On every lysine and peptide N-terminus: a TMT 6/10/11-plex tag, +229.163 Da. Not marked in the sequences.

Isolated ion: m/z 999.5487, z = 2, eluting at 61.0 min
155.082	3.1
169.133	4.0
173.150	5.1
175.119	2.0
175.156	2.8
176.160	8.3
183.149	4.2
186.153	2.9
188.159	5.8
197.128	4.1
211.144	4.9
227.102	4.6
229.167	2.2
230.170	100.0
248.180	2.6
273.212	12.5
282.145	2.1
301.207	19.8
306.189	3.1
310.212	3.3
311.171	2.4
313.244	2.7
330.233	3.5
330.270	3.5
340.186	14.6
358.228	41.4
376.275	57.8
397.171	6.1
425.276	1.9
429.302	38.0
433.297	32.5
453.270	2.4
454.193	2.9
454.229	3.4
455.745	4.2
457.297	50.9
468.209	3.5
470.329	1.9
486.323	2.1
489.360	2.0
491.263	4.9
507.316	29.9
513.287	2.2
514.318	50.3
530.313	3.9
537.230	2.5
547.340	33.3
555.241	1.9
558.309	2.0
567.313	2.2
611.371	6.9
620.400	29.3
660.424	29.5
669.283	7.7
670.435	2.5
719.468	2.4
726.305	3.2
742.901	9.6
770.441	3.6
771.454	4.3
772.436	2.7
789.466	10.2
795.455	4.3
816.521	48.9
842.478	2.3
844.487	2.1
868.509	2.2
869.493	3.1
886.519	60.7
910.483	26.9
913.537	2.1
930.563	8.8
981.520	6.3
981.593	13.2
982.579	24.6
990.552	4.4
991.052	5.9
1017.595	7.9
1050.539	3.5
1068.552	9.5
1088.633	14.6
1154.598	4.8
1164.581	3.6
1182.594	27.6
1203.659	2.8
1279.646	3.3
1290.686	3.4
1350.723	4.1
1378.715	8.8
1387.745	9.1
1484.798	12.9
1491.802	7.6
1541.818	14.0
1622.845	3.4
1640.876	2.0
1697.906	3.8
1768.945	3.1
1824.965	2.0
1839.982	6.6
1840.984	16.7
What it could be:
1) AGVGPPSDASNPVLMK (firm)
Mods: only the fixed ones; Monoisotopic mass: 1997.1021 Da; Explained intensity: 67%; Cleavages seen: 15 of 15; Protein match: Titin (TTN, A0A5F5PKC5); Location: 21542-21557; Species: Equus caballus; Observed mass: 1997.083 Da
Marked peaks: y1 376.275, y2 507.316, y3 620.400, y4 719.468, y5 816.521, y6 930.563, y7 1017.595, y8 1088.633, y9 1203.659, y10 1290.686, y11 1387.745, y12 1484.798, y12²⁺ 742.901, y13 1541.818, y14 1640.876, y15 1697.906, b1 301.207, b2 358.228, b3 457.297, b4 514.318, b5 611.371, b7 795.455, b8 910.483, b9 981.520, b10 1068.552, b11 1182.594, b12 1279.646, b13 1378.715, b14 1491.802, b15 1622.845, y6-NH3 913.537, b10-H2O 1050.539, b11-H2O 1164.581, a1 273.212, a2 330.233, a3 429.302, a4 486.323, a11 1154.598, a13 1350.723, precursor-H2O²⁺ 990.552, precursor-NH3²⁺ 991.052, int GP 155.082, int PV-CO 169.133, int PV 197.128, int PPS 282.145, int PVL 310.212, int NPV 311.171, int PPSD 397.171, int PPSDA 468.209, int PPSDAS 555.241, intact tag 230.170

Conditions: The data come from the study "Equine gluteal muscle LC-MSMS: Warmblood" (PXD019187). The sample was prepared from Equus caballus. Sample details: strain: Warmblood; material: gluteus medius muscle; mixed groups: myofibrillar myopathy and control horses in one TMT10 set; extract: RIPA buffer protein extract, tryptic peptides. Digestion of the proteins employed trypsin. Analysis was carried out on Q Exactive HF.